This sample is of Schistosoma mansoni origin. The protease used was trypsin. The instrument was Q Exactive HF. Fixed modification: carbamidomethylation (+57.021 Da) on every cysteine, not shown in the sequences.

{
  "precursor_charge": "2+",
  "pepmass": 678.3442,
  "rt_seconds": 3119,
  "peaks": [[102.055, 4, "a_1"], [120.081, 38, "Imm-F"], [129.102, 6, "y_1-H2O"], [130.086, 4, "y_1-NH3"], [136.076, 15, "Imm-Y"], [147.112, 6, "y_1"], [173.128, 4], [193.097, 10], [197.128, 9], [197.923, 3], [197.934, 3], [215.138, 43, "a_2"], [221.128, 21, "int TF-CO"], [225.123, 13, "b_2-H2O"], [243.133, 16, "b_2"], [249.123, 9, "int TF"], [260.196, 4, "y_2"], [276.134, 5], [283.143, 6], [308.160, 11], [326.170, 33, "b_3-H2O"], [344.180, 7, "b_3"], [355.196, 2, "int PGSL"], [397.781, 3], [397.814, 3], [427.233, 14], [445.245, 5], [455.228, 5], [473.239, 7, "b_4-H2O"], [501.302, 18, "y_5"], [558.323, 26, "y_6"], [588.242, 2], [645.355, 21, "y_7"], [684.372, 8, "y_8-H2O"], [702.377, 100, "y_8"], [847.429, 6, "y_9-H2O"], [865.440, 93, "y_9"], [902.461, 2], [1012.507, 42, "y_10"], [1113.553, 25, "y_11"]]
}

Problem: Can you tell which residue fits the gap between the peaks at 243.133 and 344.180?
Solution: The gap equals 101.047 and corresponds to threonine (T), which has a residue mass of 101.048.

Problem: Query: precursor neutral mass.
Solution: Subtract 1.00728 from the m/z and multiply the result by 2: 1354.674 Da.

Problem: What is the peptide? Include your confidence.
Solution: ELTFYGSGPGSLK - 99%

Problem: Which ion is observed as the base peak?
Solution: Ion y_8 is the peak at m/z 702.377: the last 8 residues (GSGPGSLK), charge 1+.